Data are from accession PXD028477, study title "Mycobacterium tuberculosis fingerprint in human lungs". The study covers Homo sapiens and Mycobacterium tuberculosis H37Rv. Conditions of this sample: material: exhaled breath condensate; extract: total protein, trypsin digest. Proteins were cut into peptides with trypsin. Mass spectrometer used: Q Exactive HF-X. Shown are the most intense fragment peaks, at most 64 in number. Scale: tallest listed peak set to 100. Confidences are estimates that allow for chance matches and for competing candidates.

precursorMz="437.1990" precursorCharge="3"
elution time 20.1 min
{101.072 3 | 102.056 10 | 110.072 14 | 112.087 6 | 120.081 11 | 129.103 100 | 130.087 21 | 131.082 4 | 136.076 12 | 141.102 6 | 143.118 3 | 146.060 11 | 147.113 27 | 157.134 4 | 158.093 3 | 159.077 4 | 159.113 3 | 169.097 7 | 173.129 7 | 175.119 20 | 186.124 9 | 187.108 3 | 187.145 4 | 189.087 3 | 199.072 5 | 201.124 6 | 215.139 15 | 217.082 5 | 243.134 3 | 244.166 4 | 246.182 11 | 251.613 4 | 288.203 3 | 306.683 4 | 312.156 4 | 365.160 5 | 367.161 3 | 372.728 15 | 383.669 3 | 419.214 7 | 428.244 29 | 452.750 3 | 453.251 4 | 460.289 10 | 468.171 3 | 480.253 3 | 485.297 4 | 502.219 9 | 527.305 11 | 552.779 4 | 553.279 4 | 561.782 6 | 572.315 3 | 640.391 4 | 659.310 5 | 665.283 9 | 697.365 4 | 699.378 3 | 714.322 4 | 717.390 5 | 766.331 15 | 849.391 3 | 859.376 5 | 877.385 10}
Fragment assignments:
- immonium E, 102.056
- immonium H, 110.072
- immonium R-NH3, 112.087
- immonium Y, 136.076
- y1-NH3, 158.093
- y1, 175.119
- a2, 215.139
- b2, 243.134
- y4++, 251.613
- y3, 365.160
- y6++, 383.669
- y4, 502.219
- y5, 665.283
- y6, 766.331
Top hit: LEDSVTYHCSR
Assignment confidence: very strong
Mods: none; Molecular formula: C54H84N16O20S; Error: -1.3 ppm; Matched intensity: 23%; Bonds covered: 6 of 10; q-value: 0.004; From protein: Complement factor B (CFB, P00751); Position in protein: 183-193; Observed mass: 1308.575 Da